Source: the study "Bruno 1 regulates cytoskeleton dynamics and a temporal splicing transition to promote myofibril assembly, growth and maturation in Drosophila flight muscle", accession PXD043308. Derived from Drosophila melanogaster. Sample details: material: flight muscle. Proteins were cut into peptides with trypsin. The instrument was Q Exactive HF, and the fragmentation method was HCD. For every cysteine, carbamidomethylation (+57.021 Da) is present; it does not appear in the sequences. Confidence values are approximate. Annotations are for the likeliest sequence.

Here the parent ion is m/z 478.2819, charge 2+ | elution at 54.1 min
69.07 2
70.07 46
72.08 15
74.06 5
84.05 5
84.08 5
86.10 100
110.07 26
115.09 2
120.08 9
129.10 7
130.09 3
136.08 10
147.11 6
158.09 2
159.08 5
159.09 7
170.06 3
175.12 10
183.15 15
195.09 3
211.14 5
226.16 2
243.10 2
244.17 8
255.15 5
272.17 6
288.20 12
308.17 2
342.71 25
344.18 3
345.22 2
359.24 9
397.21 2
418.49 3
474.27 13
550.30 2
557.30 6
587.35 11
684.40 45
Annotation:
175.12: y1 +R
288.20: y2 +L
359.24: y3 +A
474.27: y4 +D
587.35: y5 +L
684.40: y6 +P
342.71: y6^2
159.08: b2 +TG
158.09: y1-17
74.06: a1
244.17: a3
183.15: int IP-28
211.14: int IP
397.21: int PLDA
70.07: imm P
86.10: imm L/I
Possible identities:
1. TGIPLDALR - 99%
Precursor mass error: -0.6 ppm
Backbone bonds with an ion: 7 of 8
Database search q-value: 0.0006
From protein: Long-chain-fatty-acid--CoA ligase heimdall (hll, Q9V3U0)
Measured neutral mass: 954.549 Da